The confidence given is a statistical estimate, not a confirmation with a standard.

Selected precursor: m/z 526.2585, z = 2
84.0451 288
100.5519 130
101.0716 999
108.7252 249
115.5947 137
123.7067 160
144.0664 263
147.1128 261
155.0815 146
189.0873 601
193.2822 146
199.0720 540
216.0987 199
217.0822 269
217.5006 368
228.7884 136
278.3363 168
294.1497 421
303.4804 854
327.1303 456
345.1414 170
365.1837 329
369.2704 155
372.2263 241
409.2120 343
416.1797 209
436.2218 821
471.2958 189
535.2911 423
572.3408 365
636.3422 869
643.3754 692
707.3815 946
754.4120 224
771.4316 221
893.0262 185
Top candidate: DTQATVAAM(+15.99)K - 99%
Modified residues: oxidation on M9; Chemical formula: C42H74N12O17S; Error: +0.8 ppm; Share of listed intensity explained: 72%; Backbone bonds with an ion: 8 of 9; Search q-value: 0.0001; From protein: Charged multivesicular body protein 5 (Vps60, Q9VVI9); Protein positions: 101-110; Taxon: Drosophila melanogaster; Order not shown by the fragments: D1-T2
Interpreted peaks: y1 (147.1128) | y2 (294.1497) | y3 (365.1837) | y4 (436.2218) | y5 (535.2911) | y6 (636.3422) | y7 (707.3815) | b2 (217.0822) | b3 (345.1414) | b4 (416.1797) | y4-CH4SO (372.2263) | y5-CH4SO (471.2958) | y6-CH4SO (572.3408) | y7-CH4SO (643.3754) | y8-H2O^2 (409.2120) | b2-H2O (199.0720) | b3-H2O (327.1303) | a2 (189.0873) | imm(Q-NH3) (84.0451) | imm(Q) (101.0716)

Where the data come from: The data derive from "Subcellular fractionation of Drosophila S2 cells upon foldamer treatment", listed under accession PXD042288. Species: Drosophila melanogaster. Recorded for this sample: material: cultured cells; medium: Schneider's Drosophila medium; time: 48 h. The peptides come from proteins digested with trypsin. Instrument: Q Exactive HF; fragmentation: HCD.